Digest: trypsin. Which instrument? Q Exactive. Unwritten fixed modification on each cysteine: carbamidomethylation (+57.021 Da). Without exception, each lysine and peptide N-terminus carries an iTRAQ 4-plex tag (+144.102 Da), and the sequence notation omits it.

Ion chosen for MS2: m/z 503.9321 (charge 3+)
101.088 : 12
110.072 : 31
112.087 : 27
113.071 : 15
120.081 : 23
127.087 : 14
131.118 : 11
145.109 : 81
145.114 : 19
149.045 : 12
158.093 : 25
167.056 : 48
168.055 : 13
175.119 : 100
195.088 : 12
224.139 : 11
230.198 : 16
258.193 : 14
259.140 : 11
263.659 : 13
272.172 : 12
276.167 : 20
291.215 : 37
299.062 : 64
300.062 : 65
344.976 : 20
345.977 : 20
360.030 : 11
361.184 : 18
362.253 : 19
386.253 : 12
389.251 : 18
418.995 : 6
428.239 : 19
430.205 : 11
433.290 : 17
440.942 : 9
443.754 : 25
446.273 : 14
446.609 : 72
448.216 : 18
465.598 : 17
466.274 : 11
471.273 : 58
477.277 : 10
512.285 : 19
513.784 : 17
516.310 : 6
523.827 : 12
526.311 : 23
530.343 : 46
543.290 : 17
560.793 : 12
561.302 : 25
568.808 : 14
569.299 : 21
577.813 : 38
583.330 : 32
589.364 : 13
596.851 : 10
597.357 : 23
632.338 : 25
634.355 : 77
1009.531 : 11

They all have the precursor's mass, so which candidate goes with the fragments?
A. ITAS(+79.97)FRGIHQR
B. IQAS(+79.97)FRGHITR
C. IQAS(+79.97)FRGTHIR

Answer: B
Totals of matched b and y ions: 2 for A, 9 for B and 7 for C.

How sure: 99%
Fragment annotation: 110.072 = immonium H; 112.087 = immonium R-NH3; 120.081 = immonium F; 145.109 = intact tag; 158.093 = y_1-NH3; 175.119 = y_1; 230.198 = a_1; 258.193 = b_1; 259.140 = y_2-NH3; 263.659 = y_4(2+); 276.167 = y_2; 386.253 = b_2; 389.251 = y_3; 443.754 = y_7(2+); 471.273 = p-H3PO4(3+); 512.285 = b_8-H3PO4(2+); 513.784 = y_9-H3PO4(2+); 526.311 = y_4; 577.813 = y_10-H3PO4(2+); 583.330 = y_5